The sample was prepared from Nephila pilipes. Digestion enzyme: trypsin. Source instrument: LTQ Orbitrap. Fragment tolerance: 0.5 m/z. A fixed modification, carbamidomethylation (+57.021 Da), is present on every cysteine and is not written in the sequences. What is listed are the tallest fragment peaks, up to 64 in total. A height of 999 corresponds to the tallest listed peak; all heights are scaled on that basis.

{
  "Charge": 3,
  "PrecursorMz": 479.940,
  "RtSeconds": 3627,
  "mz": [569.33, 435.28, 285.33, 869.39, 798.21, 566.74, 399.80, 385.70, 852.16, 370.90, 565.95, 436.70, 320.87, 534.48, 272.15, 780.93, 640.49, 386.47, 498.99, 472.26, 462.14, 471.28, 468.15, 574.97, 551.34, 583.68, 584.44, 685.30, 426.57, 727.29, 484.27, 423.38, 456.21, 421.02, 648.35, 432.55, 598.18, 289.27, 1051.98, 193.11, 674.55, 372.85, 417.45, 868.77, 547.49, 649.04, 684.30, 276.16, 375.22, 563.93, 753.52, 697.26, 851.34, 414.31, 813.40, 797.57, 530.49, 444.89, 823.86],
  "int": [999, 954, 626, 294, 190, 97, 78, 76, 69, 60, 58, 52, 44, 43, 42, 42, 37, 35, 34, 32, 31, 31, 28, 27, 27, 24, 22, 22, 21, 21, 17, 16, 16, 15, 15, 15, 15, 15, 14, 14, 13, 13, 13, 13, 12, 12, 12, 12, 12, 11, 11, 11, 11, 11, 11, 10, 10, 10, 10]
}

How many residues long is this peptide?
14 amino acid residues.

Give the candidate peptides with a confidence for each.
AAEVISNLAPSIPR
Certainty: firm, 99%

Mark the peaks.
285.33 → y(5)++
320.87 → y(6)++
399.80 → b(8)++
435.28 → b(9)++
472.26 → y(4)
534.48 → y(10)++
551.34 → y(5)-H2O
569.33 → y(5)
640.49 → y(6)
685.30 → b(7)
798.21 → b(8)
869.39 → b(9)